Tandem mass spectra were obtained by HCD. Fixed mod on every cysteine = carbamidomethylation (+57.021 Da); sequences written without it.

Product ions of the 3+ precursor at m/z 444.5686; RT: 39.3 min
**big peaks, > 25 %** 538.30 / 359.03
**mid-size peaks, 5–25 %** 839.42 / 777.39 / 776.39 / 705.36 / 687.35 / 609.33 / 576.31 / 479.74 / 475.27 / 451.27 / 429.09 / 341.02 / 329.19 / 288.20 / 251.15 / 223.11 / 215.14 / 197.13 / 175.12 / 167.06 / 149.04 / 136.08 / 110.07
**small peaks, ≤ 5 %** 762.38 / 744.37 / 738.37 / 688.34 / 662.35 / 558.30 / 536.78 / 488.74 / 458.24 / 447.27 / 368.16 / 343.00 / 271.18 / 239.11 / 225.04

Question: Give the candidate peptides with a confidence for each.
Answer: ELLHTEASYIR
Chance of being right: 99%

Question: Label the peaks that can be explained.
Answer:
| m/z | ion |
|---|---|
| 175.12 | y1 |
| 288.20 | y2 |
| 451.27 | y3 |
| 538.30 | y4 |
| 609.33 | y5 |
| 738.37 | y6 |
| 839.42 | y7 |
| 488.74 | y8(2+) |
| 271.18 | y2-NH3 |
| 479.74 | y8-H2O(2+) |
| 475.27 | b4-H2O |
| 576.31 | b5-H2O |
| 705.36 | b6-H2O |
| 776.39 | b7-H2O |
| 215.14 | a2 |
| 239.11 | int HT |
| 251.15 | int LH |
| 368.16 | int HTE |
| 110.07 | imm. H |
| 136.08 | imm. Y |

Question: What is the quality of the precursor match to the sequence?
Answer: The error is -3.1 ppm, given a calculated m/z of 444.5700.

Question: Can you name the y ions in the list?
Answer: y1, y2, y3, y4, y5, y6, y7 and y8.